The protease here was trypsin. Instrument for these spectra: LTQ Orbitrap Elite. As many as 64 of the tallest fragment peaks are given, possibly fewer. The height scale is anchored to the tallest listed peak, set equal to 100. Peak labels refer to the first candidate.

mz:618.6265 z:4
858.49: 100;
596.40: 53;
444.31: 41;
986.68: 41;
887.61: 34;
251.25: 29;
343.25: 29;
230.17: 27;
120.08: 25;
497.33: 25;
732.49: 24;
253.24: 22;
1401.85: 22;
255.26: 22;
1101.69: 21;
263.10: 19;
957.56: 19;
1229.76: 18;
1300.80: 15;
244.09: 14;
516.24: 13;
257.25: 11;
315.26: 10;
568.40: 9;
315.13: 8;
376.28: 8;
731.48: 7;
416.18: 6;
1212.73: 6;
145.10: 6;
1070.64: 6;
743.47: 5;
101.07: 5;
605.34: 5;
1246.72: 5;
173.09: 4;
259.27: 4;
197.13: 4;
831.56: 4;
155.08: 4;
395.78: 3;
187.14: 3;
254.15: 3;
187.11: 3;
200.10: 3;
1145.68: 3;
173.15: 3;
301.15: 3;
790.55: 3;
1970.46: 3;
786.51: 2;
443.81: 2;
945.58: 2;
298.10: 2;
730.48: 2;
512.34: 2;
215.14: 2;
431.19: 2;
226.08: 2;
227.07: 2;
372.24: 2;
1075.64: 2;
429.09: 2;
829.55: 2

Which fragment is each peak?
{"y(1) +K(tmt)": 376.28, "y(3) +GK(tmt)": 790.55, "y(3)++": 395.78, "y(4) +P": 887.61, "y(4)++": 444.31, "y(5) +V": 986.68, "y(6) +D": 1101.69, "y(7) +Q": 1229.76, "y(8) +A": 1300.80, "y(9) +T": 1401.85, "b(1) +(tmt)-L": 343.25, "b(3) +PG": 497.33, "b(4) +V": 596.40, "b(5) +F": 743.47, "b(6) +D": 858.49, "b(7) +V": 957.56, "b(8) +I": 1070.64, "y(7)-NH3": 1212.73, "a(1)": 315.26, "a(4)": 568.40, "internal-TA-CO": 145.10, "internal-PG": 155.08, "internal-TA": 173.09, "internal-IT-CO": 187.14, "internal-VP": 197.13, "internal-AQ": 200.10, "internal-IT": 215.14, "internal-QD": 244.09, "internal-PGV": 254.15, "internal-FD": 263.10, "internal-TAQ": 301.15, "internal-AQD": 315.13, "internal-TAQD": 416.18, "internal-PGK(tmt)": 512.34, "internal-PGVFD": 516.24, "imm(Q)": 101.07, "imm(F)": 120.08, "cleaved tag": 230.17}

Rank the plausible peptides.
{"(tmt)-LPGVFDVITAQDVPGK(tmt)K(tmt)": "99%"}

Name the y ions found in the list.
y1, y3, y4, y5, y6, y7, y8 and y9.